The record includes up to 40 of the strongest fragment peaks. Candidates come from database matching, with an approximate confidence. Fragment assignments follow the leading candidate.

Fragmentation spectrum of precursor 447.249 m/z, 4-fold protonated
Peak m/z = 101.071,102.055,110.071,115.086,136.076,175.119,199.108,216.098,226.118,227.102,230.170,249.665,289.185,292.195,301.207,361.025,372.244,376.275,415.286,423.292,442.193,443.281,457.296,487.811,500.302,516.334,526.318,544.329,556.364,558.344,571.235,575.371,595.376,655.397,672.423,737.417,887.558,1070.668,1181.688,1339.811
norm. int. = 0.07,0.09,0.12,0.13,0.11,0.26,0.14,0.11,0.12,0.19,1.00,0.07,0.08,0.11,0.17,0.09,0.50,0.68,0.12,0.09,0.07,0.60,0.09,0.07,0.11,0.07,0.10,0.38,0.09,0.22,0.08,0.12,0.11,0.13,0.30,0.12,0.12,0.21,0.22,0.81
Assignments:
  376.275 y1 +K(+229.16)
  575.371 y3 +QA
  672.423 y4 +P
  301.207 b1 +(+229.16)-A
  372.244 b2 +A
  443.281 b3 +A
  544.329 b4 +T
  558.344 y3-NH3
  655.397 y4-NH3
  526.318 b4-H2O
  415.286 a3
  516.334 a4
  199.108 internal-TP
  216.098 internal-SQ
  226.118 internal-PQ
  227.102 internal-PE
  442.193 internal-PESQ
  571.235 internal-PESQE
  101.071 immonium Q
  102.055 immonium E
  230.170 tag ion
Interpretation: (+229.16)-AAATPESQEPQAK(+229.16) (firm)
Mods: a TMT 6/10/11-plex tag on the N-terminus and a TMT 6/10/11-plex tag on K13 | Chemical formula: C71[13C]8H130N18[15N]2O26 | Backbone bonds with an ion: 7 of 12 | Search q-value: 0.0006 | Precursor neutral mass: 1784.967 Da | Order not fixed by the main ion series: P5-E9, Q11-A12

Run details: The biological material was derived from Homo sapiens. Conditions of this sample: material: esophageal biopsy; multiplexed: Barrett's esophagus, paired adjacent normal and non-Barrett's control biopsies. Peptides were generated by digestion with trypsin. Instrument: Q Exactive HF-X. Processing: isotope clusters collapsed and converted to charge 1; other peaks left as measured.